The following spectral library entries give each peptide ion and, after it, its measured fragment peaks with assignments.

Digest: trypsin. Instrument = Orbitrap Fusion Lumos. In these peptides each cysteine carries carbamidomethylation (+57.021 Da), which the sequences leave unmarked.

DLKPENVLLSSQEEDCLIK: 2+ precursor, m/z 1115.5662
Peak: 129.102 / 100 <y(1)-18>
Peak: 130.086 / 3 <y(1)-17>
Peak: 133.042 / 2 <imm. C(cam)>
Peak: 147.113 / 7 <y(1)>
Peak: 186.124 / 3 <internal-NV-28>
Peak: 199.108 / 4 <internal-PE-28>
Peak: 201.123 / 11 <a(2)>
Peak: 214.118 / 3 <internal-NV>
Peak: 227.102 / 8 <internal-PE>
Peak: 242.186 / 3 <y(2)-18>
Peak: 252.170 / 2
Peak: 260.196 / 7 <y(2)>
Peak: 274.122 / 3 <internal-CL>
Peak: 327.202 / 3 <internal-NVL>
Peak: 339.201 / 3 <b(3)-18>
Peak: 341.144 / 26 <internal-PEN>
Peak: 389.149 / 3 <internal-DCL>
Peak: 405.108 / 2 <internal-EDC>
Peak: 412.218 / 12
Peak: 432.172 / 2 <internal-SSQE>
Peak: 440.213 / 26 <internal-PENV>
Peak: 508.278 / 3
Peak: 523.285 / 2
Peak: 525.302 / 8
Peak: 527.282 / 4
Peak: 533.309 / 17 <y(4)>
Peak: 536.272 / 5
Peak: 553.296 / 14 <internal-PENVL>
Peak: 568.309 / 3
Peak: 583.305 / 2 <b(5)>
Peak: 648.345 / 12 <y(5)>
Peak: 658.231 / 2
Peak: 666.383 / 9 <internal-PENVLL>
Peak: 676.239 / 2
Peak: 681.390 / 4
Peak: 697.351 / 3 <b(6)>
Peak: 753.419 / 2
Peak: 777.385 / 11 <y(6)>
Peak: 794.475 / 5
Peak: 796.421 / 5 <b(7)>
Peak: 906.422 / 7 <y(7)>
Peak: 909.506 / 5 <b(8)>
Peak: 949.354 / 5
Peak: 1017.446 / 3 <y(8)-17>
Peak: 1022.575 / 5 <b(9)>
Peak: 1023.603 / 3
Peak: 1034.475 / 6 <y(8)>
Peak: 1044.423 / 3
Peak: 1062.445 / 3
Peak: 1097.546 / 4
Peak: 1109.614 / 3 <b(10)>
Peak: 1121.507 / 13 <y(9)>
Peak: 1190.523 / 4 <y(10)-18>
Peak: 1208.542 / 38 <y(10)>
Peak: 1321.627 / 28 <y(11)>
Peak: 1434.709 / 12 <y(12)>
Peak: 1435.724 / 14 <b(13)-18>
Peak: 1533.780 / 5 <y(13)>
Peak: 1648.794 / 2
Peak: 1873.957 / 4
Peak: 1874.921 / 9
Peak: 1875.901 / 2
Peak: 2002.016 / 5 <y(17)>
Peak: 2231.127 / 9
Certainty: secure, 99%

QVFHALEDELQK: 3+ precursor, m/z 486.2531
Peak: 101.071 / 16 <a(1)>
Peak: 102.055 / 23 <imm. E>
Peak: 110.071 / 22 <imm. H>
Peak: 120.081 / 20 <imm. F>
Peak: 129.102 / 43 <y(1)-18>
Peak: 130.086 / 18 <y(1)-17>
Peak: 147.113 / 40 <y(1)>
Peak: 157.133 / 7
Peak: 182.129 / 6
Peak: 183.113 / 41
Peak: 197.128 / 6
Peak: 199.180 / 16
Peak: 200.140 / 13 <a(2)>
Peak: 209.103 / 6 <internal-HA>
Peak: 210.124 / 7 <b(2)-18>
Peak: 215.139 / 6 <internal-LE-28>
Peak: 227.175 / 35
Peak: 233.631 / 24
Peak: 240.135 / 8
Peak: 242.151 / 9 <internal-LQ>
Peak: 242.186 / 8
Peak: 243.132 / 7 <internal-LE>
Peak: 245.076 / 16 <internal-ED>
Peak: 247.629 / 31 <b(4)-18^2+>
Peak: 257.163 / 16 <y(2)-18>
Peak: 258.144 / 39 <y(2)-17>
Peak: 260.197 / 67
Peak: 275.171 / 20 <y(2)>
Peak: 285.134 / 27 <internal-FH>
Peak: 356.109 / 6 <internal-EDE-18>
Peak: 356.172 / 12 <internal-FHA>
Peak: 357.189 / 6 <b(3)-18>
Peak: 358.159 / 7 <internal-LED>
Peak: 373.280 / 11
Peak: 374.119 / 8 <internal-EDE>
Peak: 388.254 / 25 <y(3)>
Peak: 466.255 / 10
Peak: 467.240 / 25
Peak: 494.250 / 18 <b(4)-18>
Peak: 495.234 / 65 <b(4)-17>
Peak: 499.284 / 11 <y(4)-18>
Peak: 517.301 / 21 <y(4)>
Peak: 538.276 / 11
Peak: 565.287 / 40 <b(5)-18>
Peak: 566.271 / 100 <b(5)-17>
Peak: 598.293 / 6
Peak: 632.326 / 39 <y(5)>
Peak: 678.366 / 9 <b(6)-18>
Peak: 679.356 / 34 <b(6)-17>
Peak: 695.298 / 11
Peak: 743.354 / 19 <y(6)-18>
Peak: 761.367 / 42 <y(6)>
Peak: 808.395 / 15 <b(7)-17>
Peak: 874.455 / 26 <y(7)>
Peak: 922.436 / 31 <b(8)-18>
Peak: 923.425 / 12 <b(8)-17>
Peak: 924.441 / 8
Peak: 945.484 / 27 <y(8)>
Peak: 1023.494 / 14
Peak: 1051.480 / 63 <b(9)-18>
Peak: 1082.546 / 18 <y(9)>
Peak: 1229.616 / 14 <y(10)>
Peak: 1438.728 / 14
Peak: 1439.709 / 6
Certainty: secure, 99%